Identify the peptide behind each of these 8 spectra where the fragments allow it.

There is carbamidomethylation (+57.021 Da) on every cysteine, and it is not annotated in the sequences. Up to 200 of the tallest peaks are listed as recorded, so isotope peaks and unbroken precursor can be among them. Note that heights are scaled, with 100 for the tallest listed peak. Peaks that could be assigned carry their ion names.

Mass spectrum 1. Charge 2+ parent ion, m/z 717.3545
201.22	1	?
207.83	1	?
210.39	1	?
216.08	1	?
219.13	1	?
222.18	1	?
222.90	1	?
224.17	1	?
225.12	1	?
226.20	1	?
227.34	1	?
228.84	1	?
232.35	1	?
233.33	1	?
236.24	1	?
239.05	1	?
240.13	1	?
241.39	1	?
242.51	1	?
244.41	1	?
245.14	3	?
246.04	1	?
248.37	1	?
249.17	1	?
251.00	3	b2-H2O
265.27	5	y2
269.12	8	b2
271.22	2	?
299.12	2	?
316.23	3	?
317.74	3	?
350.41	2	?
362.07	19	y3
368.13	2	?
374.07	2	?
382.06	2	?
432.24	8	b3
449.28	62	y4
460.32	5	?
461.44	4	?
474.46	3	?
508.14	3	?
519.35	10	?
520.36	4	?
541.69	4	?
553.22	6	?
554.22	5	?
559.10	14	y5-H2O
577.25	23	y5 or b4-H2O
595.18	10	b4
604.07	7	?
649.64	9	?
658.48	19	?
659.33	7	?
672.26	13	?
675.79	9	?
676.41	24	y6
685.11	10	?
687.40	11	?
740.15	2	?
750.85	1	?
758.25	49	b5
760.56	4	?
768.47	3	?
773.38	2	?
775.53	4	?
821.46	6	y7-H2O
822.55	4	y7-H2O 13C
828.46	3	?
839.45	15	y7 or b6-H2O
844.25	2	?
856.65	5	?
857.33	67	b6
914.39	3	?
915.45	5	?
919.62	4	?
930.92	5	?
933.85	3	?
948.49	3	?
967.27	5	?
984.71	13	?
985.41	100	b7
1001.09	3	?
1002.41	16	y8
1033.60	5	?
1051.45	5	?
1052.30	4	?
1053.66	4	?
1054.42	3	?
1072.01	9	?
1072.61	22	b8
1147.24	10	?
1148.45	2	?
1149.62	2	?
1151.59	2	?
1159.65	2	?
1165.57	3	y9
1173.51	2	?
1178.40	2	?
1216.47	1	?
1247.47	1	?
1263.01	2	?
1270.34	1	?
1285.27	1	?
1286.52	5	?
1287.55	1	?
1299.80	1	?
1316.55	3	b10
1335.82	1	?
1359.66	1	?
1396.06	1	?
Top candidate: [+42.0106]-LLYYYVQSPM[+15.9949]V
P(correct): 90%
Calculated mass: 1432.6948 Da; Source protein: Putative aminopeptidase YhfE (yhfE, O07603); Precursor neutral mass: 1432.694 Da; Residues whose order the peaks leave open: L1-L2

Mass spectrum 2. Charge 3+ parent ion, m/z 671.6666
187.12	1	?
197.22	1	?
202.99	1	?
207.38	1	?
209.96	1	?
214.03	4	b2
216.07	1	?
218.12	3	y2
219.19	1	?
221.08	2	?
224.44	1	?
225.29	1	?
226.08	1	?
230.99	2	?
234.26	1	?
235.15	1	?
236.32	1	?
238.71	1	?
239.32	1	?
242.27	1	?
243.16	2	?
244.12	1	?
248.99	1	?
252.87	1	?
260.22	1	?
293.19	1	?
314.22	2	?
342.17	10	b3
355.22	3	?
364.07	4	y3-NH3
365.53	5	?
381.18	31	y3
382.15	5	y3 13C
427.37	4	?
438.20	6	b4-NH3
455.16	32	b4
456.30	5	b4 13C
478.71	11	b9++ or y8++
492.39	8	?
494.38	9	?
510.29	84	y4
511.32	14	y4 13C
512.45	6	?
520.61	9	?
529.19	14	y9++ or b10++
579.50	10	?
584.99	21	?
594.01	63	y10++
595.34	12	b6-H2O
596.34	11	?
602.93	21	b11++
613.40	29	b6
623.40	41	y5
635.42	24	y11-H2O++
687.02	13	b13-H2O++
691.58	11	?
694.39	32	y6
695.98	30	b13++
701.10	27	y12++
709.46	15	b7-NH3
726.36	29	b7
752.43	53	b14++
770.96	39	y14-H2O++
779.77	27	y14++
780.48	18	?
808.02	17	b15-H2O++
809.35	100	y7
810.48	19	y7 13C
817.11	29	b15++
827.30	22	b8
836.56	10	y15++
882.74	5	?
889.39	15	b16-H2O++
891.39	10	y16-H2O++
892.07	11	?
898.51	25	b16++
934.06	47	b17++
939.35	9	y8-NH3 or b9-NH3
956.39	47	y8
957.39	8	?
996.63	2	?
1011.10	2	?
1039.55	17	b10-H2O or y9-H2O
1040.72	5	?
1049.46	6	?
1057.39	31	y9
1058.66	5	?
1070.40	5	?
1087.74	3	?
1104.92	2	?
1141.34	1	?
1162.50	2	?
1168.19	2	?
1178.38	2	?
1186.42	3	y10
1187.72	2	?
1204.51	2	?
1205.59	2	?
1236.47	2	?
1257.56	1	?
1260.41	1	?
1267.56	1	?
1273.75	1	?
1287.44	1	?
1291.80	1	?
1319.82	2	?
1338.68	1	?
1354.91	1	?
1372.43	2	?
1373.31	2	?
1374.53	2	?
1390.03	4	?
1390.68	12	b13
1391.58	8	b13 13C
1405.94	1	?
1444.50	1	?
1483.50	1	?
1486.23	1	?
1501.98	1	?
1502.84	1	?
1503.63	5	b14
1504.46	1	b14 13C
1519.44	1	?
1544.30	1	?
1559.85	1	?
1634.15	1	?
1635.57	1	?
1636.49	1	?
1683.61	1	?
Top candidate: VNQIGTLTETFDAIEM[+31.9898]AK
P(correct): 90%
Calculated mass: 2011.9772 Da; Source protein: Enolase (eno, P37869); Precursor neutral mass: 2011.978 Da; Residues whose order the peaks leave open: V1-N2, G5-T6

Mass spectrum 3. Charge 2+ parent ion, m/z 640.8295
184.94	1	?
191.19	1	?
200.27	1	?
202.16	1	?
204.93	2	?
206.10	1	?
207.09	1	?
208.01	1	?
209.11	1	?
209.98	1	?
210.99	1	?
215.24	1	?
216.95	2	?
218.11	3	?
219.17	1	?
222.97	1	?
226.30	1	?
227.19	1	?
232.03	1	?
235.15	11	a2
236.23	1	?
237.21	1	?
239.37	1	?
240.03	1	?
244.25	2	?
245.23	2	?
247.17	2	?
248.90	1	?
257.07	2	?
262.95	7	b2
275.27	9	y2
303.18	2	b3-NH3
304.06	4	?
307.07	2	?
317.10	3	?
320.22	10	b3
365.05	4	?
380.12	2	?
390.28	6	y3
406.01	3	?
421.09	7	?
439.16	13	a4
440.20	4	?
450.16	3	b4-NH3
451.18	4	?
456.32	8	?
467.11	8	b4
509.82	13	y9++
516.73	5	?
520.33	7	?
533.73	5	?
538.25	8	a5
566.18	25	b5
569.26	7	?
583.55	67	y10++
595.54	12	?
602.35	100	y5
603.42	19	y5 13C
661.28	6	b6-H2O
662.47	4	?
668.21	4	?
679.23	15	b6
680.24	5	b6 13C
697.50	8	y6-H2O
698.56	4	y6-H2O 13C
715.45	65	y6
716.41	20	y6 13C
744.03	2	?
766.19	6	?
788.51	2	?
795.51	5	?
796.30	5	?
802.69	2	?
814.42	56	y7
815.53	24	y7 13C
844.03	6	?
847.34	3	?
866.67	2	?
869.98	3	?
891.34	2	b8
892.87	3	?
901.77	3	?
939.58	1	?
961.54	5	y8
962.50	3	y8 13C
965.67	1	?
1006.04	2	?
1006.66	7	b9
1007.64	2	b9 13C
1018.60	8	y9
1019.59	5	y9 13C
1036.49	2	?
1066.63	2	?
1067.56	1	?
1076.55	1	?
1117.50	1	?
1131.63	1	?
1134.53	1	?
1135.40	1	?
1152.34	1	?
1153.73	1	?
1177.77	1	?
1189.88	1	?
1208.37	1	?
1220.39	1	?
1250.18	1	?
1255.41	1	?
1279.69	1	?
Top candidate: N[+0.9840]FGFVIPDDKK
P(correct): 98%
Calculated mass: 1279.6449 Da; Source protein: Ribonuclease R (rnr, O32231); Precursor neutral mass: 1279.644 Da; Residues whose order the peaks leave open: P7-D8

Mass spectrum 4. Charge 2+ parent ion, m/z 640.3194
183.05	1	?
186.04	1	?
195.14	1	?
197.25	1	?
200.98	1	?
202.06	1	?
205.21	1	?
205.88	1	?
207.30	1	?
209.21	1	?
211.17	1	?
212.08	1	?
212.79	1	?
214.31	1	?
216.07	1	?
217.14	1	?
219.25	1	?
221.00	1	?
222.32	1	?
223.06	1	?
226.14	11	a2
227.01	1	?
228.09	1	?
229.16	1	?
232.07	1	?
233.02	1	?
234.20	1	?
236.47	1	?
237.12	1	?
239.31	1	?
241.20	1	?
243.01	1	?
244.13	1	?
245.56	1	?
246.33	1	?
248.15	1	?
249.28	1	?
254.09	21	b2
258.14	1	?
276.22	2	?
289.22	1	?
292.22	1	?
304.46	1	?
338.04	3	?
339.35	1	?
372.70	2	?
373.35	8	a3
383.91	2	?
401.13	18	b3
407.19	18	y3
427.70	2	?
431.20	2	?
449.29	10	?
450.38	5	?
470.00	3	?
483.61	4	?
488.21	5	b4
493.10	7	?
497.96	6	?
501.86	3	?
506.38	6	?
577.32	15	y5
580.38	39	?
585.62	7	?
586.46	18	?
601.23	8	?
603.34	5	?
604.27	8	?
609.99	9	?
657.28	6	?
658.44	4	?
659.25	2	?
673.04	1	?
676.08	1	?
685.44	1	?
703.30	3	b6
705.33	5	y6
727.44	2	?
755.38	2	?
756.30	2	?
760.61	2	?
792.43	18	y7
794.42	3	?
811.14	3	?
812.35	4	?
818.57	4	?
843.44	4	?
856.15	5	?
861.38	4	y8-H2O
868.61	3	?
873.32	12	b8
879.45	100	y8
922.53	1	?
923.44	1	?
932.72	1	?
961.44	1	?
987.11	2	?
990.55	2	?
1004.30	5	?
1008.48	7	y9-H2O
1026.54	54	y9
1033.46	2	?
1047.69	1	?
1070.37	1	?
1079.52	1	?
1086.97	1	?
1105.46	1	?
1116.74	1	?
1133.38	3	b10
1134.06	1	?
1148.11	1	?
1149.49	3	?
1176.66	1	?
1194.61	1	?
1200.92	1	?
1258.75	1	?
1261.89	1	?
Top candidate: [+26.0157]-NLFSSQGIMEK
P(correct): 80%
Lower-ranked matches: another sequence or form (20%)
Precursor neutral mass: 1278.624 Da

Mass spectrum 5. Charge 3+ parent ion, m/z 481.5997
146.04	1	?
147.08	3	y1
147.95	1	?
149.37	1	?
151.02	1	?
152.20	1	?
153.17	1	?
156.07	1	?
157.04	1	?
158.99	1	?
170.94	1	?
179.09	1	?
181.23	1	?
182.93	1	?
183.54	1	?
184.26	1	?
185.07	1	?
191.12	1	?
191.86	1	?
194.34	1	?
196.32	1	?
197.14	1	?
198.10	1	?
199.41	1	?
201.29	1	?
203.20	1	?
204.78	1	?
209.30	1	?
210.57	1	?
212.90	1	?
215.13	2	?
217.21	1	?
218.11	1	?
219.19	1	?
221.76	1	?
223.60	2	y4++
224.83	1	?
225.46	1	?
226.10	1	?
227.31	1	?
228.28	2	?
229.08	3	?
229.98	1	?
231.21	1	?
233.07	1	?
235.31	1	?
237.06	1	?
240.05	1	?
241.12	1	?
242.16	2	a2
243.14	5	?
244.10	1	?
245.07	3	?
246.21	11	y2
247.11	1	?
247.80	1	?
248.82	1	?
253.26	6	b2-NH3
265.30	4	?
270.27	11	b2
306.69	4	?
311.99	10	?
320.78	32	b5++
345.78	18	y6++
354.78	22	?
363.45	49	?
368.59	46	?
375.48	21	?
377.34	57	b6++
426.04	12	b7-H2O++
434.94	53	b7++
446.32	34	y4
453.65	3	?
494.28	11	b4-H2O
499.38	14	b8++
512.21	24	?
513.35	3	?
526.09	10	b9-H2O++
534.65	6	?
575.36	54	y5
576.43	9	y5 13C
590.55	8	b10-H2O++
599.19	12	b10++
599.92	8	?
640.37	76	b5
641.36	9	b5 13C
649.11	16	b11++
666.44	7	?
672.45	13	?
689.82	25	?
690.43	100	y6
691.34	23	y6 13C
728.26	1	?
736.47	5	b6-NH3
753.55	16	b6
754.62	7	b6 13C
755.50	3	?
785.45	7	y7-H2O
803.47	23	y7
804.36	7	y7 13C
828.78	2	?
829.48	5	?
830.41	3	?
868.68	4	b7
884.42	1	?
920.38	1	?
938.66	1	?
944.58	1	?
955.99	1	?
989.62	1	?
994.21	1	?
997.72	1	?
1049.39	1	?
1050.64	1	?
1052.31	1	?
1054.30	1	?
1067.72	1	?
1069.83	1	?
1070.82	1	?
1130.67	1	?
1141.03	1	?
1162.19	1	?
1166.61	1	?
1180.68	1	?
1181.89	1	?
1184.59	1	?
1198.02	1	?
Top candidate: LRLEQLN[+0.9840]EAEVK
P(correct): 99%
Calculated mass: 1441.7777 Da; Source protein: Repressor Rok (rok, O34857); Precursor neutral mass: 1441.777 Da; Residues whose order the peaks leave open: L1-R2, L3-Q5, A9-E10

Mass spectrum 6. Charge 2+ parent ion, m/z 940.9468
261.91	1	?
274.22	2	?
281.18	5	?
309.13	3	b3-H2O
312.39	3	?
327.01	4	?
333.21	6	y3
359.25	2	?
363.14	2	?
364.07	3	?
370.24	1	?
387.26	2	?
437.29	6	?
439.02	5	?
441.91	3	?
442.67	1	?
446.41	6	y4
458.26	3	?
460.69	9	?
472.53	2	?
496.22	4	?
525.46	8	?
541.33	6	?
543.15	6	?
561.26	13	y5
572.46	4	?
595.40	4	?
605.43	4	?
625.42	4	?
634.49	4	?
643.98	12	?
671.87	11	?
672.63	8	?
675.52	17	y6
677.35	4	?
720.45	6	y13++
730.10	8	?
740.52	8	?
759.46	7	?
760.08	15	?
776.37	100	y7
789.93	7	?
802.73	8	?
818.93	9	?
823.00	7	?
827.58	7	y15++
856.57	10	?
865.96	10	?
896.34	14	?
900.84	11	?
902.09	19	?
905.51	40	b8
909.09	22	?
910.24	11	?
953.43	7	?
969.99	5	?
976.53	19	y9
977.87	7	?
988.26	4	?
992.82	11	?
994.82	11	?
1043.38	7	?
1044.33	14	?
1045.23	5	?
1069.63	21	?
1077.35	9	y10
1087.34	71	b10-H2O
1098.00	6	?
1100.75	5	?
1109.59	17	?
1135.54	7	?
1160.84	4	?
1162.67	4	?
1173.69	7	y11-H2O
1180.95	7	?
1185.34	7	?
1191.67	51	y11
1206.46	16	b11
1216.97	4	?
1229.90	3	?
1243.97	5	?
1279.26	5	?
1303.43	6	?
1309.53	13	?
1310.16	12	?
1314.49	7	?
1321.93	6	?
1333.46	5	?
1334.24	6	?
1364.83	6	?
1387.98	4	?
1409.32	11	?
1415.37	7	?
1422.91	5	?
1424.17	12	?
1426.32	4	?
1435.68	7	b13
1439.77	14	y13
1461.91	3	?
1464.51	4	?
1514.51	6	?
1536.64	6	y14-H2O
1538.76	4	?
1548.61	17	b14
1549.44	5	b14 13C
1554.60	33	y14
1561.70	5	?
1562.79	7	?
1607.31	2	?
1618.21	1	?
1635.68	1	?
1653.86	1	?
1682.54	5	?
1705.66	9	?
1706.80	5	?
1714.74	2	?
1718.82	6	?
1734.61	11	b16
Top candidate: [+26.0157]-NSVDTFNTTVTNDLGEK
P(correct): 90%
Calculated mass: 1879.8800 Da; Source protein: Methyl-accepting chemotaxis protein McpB (mcpB, P39215); Precursor neutral mass: 1879.879 Da; Residues whose order the peaks leave open: N1-S2, T5-F6, T9-V10, G15-E16

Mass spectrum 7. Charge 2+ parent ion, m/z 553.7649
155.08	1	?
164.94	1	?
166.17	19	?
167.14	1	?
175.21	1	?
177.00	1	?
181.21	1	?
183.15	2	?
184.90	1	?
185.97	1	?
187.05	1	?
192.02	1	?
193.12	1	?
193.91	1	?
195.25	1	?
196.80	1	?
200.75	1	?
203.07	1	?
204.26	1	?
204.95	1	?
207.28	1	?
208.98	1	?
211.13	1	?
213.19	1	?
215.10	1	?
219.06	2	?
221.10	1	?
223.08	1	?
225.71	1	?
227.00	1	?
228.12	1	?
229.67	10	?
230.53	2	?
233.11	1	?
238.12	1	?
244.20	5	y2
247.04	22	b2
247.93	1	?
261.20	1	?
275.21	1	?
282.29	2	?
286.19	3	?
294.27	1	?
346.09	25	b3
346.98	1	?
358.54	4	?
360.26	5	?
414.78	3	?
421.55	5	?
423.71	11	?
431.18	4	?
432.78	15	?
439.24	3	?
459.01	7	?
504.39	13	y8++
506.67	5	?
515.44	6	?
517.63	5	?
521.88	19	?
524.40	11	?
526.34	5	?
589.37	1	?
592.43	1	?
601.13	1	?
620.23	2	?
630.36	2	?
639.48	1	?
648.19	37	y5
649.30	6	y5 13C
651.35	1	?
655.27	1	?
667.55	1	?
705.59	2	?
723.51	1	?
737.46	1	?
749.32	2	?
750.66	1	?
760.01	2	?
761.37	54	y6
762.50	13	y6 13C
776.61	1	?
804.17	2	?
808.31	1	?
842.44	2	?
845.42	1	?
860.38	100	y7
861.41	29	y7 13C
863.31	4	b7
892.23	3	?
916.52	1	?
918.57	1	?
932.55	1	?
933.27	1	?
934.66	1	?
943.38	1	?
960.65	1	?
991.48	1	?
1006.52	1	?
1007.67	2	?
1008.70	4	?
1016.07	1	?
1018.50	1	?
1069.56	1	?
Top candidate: VM[+15.9949]VICEN[+0.9840]PK
P(correct): 70%
Lower-ranked matches: another sequence or form (30%)
Precursor neutral mass: 1105.515 Da

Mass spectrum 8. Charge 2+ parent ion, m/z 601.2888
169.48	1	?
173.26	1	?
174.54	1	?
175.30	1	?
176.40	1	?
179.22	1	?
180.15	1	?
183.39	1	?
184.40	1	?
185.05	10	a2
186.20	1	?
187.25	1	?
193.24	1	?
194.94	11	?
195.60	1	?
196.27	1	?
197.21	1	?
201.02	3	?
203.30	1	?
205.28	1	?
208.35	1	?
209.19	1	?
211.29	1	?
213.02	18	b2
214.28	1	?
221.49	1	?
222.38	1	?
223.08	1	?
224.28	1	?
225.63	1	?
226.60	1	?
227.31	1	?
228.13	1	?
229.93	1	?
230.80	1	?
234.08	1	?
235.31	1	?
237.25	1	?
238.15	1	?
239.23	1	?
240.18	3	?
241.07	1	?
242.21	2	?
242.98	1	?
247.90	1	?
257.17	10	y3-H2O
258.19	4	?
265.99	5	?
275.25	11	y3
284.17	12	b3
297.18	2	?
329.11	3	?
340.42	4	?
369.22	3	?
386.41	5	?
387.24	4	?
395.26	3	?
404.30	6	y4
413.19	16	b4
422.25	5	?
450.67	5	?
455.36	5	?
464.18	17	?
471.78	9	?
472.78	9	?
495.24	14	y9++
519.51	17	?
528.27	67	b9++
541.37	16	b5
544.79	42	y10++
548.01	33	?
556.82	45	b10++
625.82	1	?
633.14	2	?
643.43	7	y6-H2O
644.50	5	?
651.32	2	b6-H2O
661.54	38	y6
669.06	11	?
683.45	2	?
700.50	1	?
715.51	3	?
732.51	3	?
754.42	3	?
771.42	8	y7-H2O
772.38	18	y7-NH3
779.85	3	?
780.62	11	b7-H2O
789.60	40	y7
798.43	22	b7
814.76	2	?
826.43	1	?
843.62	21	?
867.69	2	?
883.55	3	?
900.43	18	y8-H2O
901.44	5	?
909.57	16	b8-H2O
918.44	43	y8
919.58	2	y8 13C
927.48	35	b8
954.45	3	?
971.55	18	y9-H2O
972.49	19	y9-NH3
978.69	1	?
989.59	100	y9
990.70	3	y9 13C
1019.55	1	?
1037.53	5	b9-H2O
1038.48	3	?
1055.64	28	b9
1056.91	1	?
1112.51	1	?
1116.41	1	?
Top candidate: [+42.0106]-AVAEQKEEQGA
P(correct): 85%
Lower-ranked matches: another sequence or form (15%)
Calculated mass: 1200.5622 Da; Source protein: Large ribosomal subunit protein uL10 (rplJ, P42923); Precursor neutral mass: 1200.563 Da; Residues whose order the peaks leave open: K6-E7

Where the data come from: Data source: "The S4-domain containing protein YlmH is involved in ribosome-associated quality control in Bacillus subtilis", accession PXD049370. Taxonomy: Bacillus subtilis subsp. subtilis str. 168. The protease used was trypsin. The spectra were recorded on Q Exactive Plus. Fragments were measured at unit resolution, so match them within 0.5 m/z.